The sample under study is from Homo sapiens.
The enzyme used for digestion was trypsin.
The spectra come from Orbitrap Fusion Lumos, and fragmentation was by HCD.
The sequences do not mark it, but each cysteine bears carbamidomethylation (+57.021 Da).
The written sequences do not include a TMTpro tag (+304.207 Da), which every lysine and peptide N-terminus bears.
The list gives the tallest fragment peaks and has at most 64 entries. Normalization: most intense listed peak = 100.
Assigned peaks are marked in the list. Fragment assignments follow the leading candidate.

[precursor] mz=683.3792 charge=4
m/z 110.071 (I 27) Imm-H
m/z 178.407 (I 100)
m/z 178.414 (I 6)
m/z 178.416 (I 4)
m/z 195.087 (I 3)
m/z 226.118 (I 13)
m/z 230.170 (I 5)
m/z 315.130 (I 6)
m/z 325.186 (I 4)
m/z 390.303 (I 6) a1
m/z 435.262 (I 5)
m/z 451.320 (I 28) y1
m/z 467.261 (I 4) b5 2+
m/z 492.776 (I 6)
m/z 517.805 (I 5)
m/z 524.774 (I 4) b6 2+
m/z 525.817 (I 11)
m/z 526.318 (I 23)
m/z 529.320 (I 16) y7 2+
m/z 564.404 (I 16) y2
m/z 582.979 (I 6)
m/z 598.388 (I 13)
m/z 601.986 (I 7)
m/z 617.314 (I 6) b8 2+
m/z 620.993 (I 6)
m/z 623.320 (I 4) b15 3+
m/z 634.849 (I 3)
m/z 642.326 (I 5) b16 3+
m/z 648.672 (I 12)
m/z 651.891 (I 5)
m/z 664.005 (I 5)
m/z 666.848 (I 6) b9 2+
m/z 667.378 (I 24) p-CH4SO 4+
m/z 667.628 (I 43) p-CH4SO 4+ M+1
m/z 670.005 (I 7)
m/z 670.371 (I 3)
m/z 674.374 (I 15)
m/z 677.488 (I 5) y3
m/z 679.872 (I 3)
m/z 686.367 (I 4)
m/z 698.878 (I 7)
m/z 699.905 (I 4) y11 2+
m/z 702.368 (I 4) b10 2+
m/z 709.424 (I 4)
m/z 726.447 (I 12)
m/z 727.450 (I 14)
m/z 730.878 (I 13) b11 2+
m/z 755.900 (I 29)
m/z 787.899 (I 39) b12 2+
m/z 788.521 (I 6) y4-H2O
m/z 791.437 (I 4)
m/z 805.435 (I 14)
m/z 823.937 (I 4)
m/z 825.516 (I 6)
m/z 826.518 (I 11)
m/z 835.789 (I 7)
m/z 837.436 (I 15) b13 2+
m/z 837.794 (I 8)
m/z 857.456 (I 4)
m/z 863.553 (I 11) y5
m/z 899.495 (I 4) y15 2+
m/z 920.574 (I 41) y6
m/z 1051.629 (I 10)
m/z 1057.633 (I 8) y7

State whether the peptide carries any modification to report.
Yes, record oxidation on M2 and formylation on T17.

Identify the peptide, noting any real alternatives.
IM[+15.9949]RPDDANVAGNVHGGT[+27.9949]ILK (85%)

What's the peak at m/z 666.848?
The peak at m/z 666.848 is b9 2+: the first 9 residues (IMRPDDANV), charge 2+.

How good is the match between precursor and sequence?
Calc. m/z 683.3768, error +3.6 ppm.

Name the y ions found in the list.
y1, y2, y3, y5, y6, y7, y11 and y15.

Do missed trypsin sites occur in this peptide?
There are none.